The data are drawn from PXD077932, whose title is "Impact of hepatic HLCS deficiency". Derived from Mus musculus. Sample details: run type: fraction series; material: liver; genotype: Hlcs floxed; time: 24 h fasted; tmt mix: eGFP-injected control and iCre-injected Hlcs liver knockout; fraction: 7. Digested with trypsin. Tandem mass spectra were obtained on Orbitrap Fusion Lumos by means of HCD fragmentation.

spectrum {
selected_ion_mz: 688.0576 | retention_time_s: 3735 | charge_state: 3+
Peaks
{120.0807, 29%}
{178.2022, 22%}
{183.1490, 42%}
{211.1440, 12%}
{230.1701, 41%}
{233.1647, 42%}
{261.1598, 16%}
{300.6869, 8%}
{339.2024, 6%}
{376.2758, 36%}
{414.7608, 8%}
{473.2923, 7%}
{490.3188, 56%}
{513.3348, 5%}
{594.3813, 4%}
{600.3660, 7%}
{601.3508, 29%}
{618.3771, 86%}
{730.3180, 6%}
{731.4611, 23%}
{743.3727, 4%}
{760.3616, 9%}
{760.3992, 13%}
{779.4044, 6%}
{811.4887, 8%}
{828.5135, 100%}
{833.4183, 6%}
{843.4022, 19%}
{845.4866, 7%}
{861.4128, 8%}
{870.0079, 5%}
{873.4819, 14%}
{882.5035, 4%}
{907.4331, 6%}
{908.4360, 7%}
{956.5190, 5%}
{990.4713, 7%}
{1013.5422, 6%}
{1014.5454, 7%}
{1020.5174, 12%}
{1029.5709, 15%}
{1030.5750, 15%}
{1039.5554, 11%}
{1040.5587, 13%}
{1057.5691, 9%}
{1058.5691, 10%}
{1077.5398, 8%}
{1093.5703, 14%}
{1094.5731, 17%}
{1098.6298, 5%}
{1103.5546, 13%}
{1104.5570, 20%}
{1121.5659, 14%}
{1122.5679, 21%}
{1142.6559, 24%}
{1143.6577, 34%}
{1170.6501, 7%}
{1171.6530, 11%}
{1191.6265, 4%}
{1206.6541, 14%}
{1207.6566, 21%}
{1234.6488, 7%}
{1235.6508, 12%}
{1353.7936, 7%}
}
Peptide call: LFLDRDLM(ox)TLPIQNK(tmt) (confidence 99%)
Modifications: oxidation on M8 and a TMT 6/10/11-plex tag on K15 | Formula: C90[13C]4H157N22[15N]O26S | Calculated mass: 2061.1495 Da | Explained intensity: 68% | Bonds covered: 10 of 14 | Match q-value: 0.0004
Assignments: y1 at 376.2758, y2 at 490.3188, y3 at 618.3771, y4 at 731.4611, y5 at 828.5135, y5++ at 414.7608, b2 at 261.1598, b6 at 760.3992, b7 at 873.4819, b8 at 1020.5174, b9 at 1121.5659, b10 at 1234.6488, y2-NH3 at 473.2923, y3-H2O at 600.3660, y3-NH3 at 601.3508, y5-NH3 at 811.4887, y10-CH4SO at 1353.7936, b6-NH3 at 743.3727, b8-CH4SO at 956.5190, b9-CH4SO at 1057.5691, b9-H2O at 1103.5546, b10-CH4SO at 1170.6501, a2 at 233.1647, a7 at 845.4866, a9 at 1093.5703, a10 at 1206.6541, int(LP-CO) at 183.1490, int(LP) at 211.1440, int(PIQ) at 339.2024, imm. F at 120.0807, tag ion at 230.1701, b9-CH4SO M+1 at 1058.5691, a9 M+1 at 1094.5731, b10-CH4SO M+1 at 1171.6530